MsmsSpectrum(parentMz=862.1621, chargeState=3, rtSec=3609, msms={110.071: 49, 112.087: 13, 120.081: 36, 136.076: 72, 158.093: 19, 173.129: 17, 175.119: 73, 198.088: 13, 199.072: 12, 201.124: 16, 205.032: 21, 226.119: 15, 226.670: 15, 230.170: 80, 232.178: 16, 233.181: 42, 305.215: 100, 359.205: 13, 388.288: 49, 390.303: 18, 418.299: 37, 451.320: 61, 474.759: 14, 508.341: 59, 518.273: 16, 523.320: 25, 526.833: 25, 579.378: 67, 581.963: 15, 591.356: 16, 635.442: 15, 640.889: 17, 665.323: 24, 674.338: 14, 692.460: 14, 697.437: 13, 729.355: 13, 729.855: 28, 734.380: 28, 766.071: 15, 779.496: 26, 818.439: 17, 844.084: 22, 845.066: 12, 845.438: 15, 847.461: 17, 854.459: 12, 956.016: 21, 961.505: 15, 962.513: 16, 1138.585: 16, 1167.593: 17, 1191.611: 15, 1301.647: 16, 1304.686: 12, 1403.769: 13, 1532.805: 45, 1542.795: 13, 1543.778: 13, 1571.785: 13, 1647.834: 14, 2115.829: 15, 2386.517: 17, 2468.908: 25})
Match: (tmtpro)-LSK(tmtpro)N(deam)EVLMVNIGSLSTGGR [very strong]
Mods: a TMTpro tag on the N-terminus, a TMTpro tag on K3 and deamidation on N4; Chemical formula: C99[13C]14H196N26[15N]4O35S; Precursor error: +3.6 ppm; Share of listed intensity explained: 31%; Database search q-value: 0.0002; Observed mass: 2583.464 Da; Stretches of unproven order: S2-K3, M8-V9, G12-G18
Fragment ions: 175.119 y_1+; 734.380 y_8+; 847.461 y_9+; 961.505 y_10+; 1191.611 y_12+; 1304.686 y_13+; 1403.769 y_14+; 1532.805 y_15+; 1647.834 y_16+; 418.299 b_1+; 526.833 b_4++; 591.356 b_5++; 640.889 b_6++; 697.437 b_7++; 158.093 y_1-NH3+; 390.303 a_1+; 112.087 imm(R-NH3); 305.215 cleaved tag; 962.513 y_10+ iso1

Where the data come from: Source organism: Homo sapiens. Conditions of this sample: strain: LNCaP; material: nuclear lysate. The enzyme used for digestion was trypsin. Setup: Orbitrap Exploris 480, HCD.